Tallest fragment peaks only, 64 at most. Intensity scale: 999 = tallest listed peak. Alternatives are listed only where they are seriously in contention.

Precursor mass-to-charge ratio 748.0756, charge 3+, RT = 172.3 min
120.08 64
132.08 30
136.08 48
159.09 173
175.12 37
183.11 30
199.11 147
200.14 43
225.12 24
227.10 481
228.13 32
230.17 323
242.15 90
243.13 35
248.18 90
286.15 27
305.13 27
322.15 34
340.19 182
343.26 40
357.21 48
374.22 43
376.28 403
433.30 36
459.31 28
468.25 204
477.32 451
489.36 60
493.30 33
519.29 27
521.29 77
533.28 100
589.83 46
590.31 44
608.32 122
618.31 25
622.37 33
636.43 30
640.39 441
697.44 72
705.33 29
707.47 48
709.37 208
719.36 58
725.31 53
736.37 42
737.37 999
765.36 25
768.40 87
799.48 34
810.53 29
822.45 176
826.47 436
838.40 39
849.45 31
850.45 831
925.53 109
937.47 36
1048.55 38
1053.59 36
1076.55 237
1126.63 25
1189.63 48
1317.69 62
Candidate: (+229.16)-GSFSEIPELQVWYTK(+229.16)
Certainty: near certain
Alternatives: none found
Mods: a TMT 6/10/11-plex tag on the N-terminus and a TMT 6/10/11-plex tag on K15; Elemental formula: C100[13C]8H162N20[15N]2O29; Calculated monoisotopic mass: 2241.2087 Da; Error: -1.7 ppm; Share of listed intensity explained: 85%; Cleavages seen: 12 of 14; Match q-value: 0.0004; Protein match: Galactocerebrosidase (GALC, P54803); Residues: 415-429; Taxon: Homo sapiens; Observed mass: 2241.205 Da; Order not shown by the fragments: G1-S2, P7-E8
Assigned peaks: y1+ (376.28); y2+ (477.32); y3+ (640.39); y4+ (826.47); y5+ (925.53); y6+ (1053.59); b2+ (374.22); b3+ (521.29); b4+ (608.32); b5+ (737.37); b6+ (850.45); b8+ (1076.55); b9+ (1189.63); b10+ (1317.69); y2-H2O+ (459.31); y3-H2O+ (622.37); b4-H2O+ (590.31); b5-H2O+ (719.36); a3+ (493.30); a5+ (709.37); a6+ (822.45); a8+ (1048.55); int PE-CO (199.11); int QV-CO (200.14); int EI-H2O (225.12); int PE (227.10); int QV (228.13); int LQ (242.15); int EI (243.13); int VW (286.15); int EIP (340.19); int PELQ (468.25); imm F (120.08); imm Y (136.08); imm W (159.09); cleaved tag (230.17)

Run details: Sample from Homo sapiens. The sample: material: lung tissue; clinical group: never-smoker lung adenocarcinoma without EGFR or ALK alteration; extract: tryptic peptides, high-pH reversed-phase fraction, global proteome; fraction: 8. The peptides come from proteins digested with trypsin. Spectra from Q Exactive, fragmentation method HCD.